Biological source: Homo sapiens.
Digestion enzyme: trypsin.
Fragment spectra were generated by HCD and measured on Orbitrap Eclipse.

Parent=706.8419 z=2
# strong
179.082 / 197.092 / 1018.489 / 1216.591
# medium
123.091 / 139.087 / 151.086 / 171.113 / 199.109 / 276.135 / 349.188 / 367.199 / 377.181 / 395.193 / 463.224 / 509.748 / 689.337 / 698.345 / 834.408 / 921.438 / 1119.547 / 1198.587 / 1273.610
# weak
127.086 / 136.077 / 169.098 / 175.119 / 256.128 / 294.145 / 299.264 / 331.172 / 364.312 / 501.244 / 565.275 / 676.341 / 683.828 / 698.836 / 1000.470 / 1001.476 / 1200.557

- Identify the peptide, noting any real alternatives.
  (ac)-PGPTPSGTNVGSSGR
Posterior probability: 99%

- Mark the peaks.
  175.119 → y1
463.224 → y5
676.341 → y7
834.408 → y9
921.438 → y10
1018.489 → y11
509.748 → y11++
1119.547 → y12
1216.591 → y13
1273.610 → y14
197.092 → b2
294.145 → b3
395.193 → b4
1000.470 → y11-H2O
1198.587 → y13-H2O
179.082 → b2-H2O
276.135 → b3-H2O
377.181 → b4-H2O
169.098 → a2
367.199 → a4
171.113 → int(PT-CO)
199.109 → int(PT)
256.128 → int(GPT)
1001.476 → y11-H2O iso1

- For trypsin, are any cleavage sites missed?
  It has none.